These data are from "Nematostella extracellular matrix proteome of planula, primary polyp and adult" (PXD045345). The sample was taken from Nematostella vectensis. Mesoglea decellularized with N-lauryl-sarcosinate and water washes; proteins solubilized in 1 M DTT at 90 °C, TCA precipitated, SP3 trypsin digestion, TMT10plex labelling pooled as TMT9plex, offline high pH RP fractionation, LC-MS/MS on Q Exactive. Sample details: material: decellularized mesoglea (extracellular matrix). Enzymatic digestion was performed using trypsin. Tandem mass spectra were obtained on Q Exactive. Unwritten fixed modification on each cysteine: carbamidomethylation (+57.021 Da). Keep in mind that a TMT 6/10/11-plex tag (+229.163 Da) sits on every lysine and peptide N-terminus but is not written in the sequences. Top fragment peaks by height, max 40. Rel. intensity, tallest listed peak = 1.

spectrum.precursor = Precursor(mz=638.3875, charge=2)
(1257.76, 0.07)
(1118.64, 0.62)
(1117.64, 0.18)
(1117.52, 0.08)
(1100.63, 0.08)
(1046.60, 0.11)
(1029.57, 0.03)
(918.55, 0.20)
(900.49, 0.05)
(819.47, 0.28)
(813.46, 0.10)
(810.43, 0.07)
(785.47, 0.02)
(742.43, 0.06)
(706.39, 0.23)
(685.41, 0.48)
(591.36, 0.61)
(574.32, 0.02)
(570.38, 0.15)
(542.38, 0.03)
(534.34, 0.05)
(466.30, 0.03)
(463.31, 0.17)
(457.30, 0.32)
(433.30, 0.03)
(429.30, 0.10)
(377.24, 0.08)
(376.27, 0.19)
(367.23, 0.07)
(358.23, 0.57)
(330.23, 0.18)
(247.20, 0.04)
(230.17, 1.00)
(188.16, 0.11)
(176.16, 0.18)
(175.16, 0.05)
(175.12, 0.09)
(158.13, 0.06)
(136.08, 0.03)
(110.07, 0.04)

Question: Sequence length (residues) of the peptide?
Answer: Number of residues: 8.

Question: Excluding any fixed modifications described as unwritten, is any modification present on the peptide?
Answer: Nope.

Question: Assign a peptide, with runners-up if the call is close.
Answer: QVLDGASK (0.99)

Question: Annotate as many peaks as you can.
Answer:
y1 376.27
y2 463.31
y3 534.34
y4 591.36
y5 706.39
y6 819.47
y7 918.55
b1 358.23
b2 457.30
b3 570.38
b4 685.41
b5 742.43
b6 813.46
b7 900.49
a1 330.23
a2 429.30
a3 542.38
a6 785.47
whole tag 230.17

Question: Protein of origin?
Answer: Endothelin-converting enzyme 1 (NEMVEDRAFT_v1g192985, A7SSB1), residues 421 to 428.

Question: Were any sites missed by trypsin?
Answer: No, none.

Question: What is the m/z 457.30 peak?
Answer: Ion: b2. m/z: 457.30. Corresponds to the first 2 residues (QV), charge 1+.